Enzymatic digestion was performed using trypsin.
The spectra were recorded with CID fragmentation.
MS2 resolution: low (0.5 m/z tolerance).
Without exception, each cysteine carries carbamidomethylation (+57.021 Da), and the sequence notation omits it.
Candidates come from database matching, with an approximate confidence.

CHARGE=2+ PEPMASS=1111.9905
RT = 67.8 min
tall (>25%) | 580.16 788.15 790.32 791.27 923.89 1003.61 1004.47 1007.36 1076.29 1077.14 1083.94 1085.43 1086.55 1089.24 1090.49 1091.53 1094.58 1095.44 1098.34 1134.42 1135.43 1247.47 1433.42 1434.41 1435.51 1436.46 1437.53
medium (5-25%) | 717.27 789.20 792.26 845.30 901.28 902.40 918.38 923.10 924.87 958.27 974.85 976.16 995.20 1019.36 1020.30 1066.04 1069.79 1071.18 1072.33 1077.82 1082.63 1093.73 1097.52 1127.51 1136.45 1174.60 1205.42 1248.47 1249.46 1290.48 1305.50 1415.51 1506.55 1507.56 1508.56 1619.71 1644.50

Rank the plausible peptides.
#1 GCCPELAGMLDTQPICLCK - 0.99

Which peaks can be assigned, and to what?
y(4) = 580.16, b(6) = 717.27, b(7) = 788.15, y(6) = 790.32, y(6) iso1 = 791.27, b(8) = 845.30, y(7)-NH3 = 901.28, y(7) = 918.38, y(16)++ = 923.89, b(9)-H2O = 958.27, b(9) = 976.16, y(17)++ = 1003.61, y(8) = 1019.36, y(18)++ = 1083.94, b(10) = 1089.24, y(9) = 1134.42, y(9) iso1 = 1135.43, y(10) = 1247.47, y(10) iso1 = 1248.47, b(12) = 1305.50, b(13)-H2O = 1415.51, b(13) = 1433.42, b(13) iso1 = 1434.41, y(12) = 1435.51, y(12) iso1 = 1436.46, y(13) = 1506.55, y(13) iso1 = 1507.56, y(14) = 1619.71